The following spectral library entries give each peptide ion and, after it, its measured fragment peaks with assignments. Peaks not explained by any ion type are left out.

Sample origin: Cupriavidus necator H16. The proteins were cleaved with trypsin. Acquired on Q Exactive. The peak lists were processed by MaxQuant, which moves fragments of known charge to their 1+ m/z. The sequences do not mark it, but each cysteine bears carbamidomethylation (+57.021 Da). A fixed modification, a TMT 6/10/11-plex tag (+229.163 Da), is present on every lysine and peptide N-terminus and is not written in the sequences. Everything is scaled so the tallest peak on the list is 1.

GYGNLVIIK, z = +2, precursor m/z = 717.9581
136.076   0.03 imm. Y; 230.171   0.29 whole tag; 259.198   0.01 a1; 287.193   0.06 b1; 376.277   0.23 y1; 422.262   0.04 a2; 450.256   0.04 b2; 489.361   0.11 y2; 507.278   0.03 b3; 593.326   0.02 a4;
602.445   0.11 y3; 621.321   0.11 b4; 701.514   0.06 y4; 706.410   0.07 a5; 708.955   0.01 p-H2O²⁺; 734.405   0.15 b5; 805.478   0.03 a6; 833.473   0.19 b6; 946.557   0.13 b7; 985.662   0.02 y7;
1059.641   0.05 b8; 1148.725   0.01 y8; 1434.912   1.00 p
Probability: 0.95
Runners-up: GYGNIVILK [0.05]